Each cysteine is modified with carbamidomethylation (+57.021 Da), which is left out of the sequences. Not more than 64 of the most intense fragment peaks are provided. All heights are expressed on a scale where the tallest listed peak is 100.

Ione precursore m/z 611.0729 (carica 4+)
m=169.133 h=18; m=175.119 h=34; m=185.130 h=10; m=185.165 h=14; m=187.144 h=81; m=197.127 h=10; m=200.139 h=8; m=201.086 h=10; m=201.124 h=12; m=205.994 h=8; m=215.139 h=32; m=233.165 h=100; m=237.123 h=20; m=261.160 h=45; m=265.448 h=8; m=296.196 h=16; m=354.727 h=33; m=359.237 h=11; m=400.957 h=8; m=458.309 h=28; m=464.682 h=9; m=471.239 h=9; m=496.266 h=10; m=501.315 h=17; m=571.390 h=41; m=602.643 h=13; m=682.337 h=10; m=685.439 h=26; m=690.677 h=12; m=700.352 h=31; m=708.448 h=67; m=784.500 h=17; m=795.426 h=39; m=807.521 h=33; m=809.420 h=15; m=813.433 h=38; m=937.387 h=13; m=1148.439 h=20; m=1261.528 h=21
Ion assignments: 175.119: y1 +R; 359.237: y3 +LA; 458.309: y4 +V; 571.390: y5 +L; 708.448: y6 +H; 354.727: y6²⁺; 807.521: y7 +V; 809.420: y14²⁺; 261.160: b2 +IF; 233.165: a2; 185.130: int(LA); 187.144: int(IT-CO); 197.127: int(IT-H2O); 201.086: int(AE); 215.139: int(IT)
Proposed sequence: IFITYGEHDMAENIVHLVLAR 90%
Chemical formula: C111H173N29O31S
Theoretical neutral mass: 2440.2573 Da
Share of listed intensity explained: 58%
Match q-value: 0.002
From protein: 3-methylmercaptopropionyl-CoA dehydrogenase (Rmet_0739, Q1LQF1)
Species: Cupriavidus metallidurans

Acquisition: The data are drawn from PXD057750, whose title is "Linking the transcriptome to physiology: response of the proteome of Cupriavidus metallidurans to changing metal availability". Species: Cupriavidus metallidurans CH34. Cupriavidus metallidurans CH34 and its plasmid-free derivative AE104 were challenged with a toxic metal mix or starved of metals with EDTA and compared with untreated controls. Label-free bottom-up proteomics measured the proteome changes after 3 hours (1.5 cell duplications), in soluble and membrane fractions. Sample details: medium: Tris-buffered mineral salt medium with sodium gluconate. For digestion, trypsin was used. The spectra come from Orbitrap Exploris 480, and fragmentation was by HCD.